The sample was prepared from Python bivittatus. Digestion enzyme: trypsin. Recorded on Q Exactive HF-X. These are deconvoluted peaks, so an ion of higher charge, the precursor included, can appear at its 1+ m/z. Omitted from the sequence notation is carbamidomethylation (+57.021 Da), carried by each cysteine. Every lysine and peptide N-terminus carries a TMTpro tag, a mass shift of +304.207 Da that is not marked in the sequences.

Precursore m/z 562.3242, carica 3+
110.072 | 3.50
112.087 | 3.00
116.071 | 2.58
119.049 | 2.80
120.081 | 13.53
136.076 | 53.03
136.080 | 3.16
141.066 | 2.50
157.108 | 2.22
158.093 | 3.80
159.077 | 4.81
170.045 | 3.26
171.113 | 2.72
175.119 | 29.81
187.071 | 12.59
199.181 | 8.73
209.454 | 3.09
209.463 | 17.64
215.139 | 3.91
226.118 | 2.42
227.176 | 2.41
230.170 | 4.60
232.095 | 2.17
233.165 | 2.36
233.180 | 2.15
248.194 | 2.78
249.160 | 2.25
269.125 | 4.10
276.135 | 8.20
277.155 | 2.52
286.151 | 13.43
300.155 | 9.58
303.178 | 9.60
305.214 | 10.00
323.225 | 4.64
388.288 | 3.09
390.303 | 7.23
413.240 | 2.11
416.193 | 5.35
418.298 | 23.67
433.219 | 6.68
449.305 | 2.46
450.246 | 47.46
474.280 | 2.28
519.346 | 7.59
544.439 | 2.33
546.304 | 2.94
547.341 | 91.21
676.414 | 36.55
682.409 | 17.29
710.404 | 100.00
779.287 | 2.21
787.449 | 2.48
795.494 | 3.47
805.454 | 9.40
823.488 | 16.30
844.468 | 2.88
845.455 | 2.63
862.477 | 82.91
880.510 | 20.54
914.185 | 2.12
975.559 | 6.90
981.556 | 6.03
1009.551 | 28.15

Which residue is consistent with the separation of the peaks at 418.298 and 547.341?
That is a gap of 129.043, so it matches glutamate (E) (residue mass 129.043).

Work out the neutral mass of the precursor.
(m/z − 1.00728) × 3 = 1683.951 Da.

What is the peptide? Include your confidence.
LEYLGEIIFQR
Estimated probability: 0.99

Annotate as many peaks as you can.
* 175.119 = y1+
* 303.178 = y2+
* 450.246 = y3+
* 676.414 = y5+
* 805.454 = y6+
* 862.477 = y7+
* 975.559 = y8+
* 418.298 = b1+
* 547.341 = b2+
* 710.404 = b3+
* 823.488 = b4+
* 880.510 = b5+
* 1009.551 = b6+
* 157.108 = y1-H2O+
* 158.093 = y1-NH3+
* 286.151 = y2-NH3+
* 433.219 = y3-NH3+
* 546.304 = y4-NH3+
* 787.449 = y6-H2O+
* 844.468 = y7-H2O+
* 845.455 = y7-NH3+
* 390.303 = a1+
* 519.346 = a2+
* 682.409 = a3+
* 795.494 = a4+
* 981.556 = a6+
* 159.077 = internal GE-CO
* 171.113 = internal LG
* 187.071 = internal GE
* 199.181 = internal II-CO
* 227.176 = internal II
* 249.160 = internal YL-CO
* 276.135 = internal FQ
* 277.155 = internal YL
* 300.155 = internal LGE
* 413.240 = internal LGEI
* 112.087 = imm R-NH3
* 120.081 = imm F
* 136.076 = imm Y
* 305.214 = intact tag

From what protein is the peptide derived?
Protein ADP-ribosylarginine hydrolase-like protein 1 isoform X1 (ADPRHL1, A0A9F5MPV3), residues 339 to 349.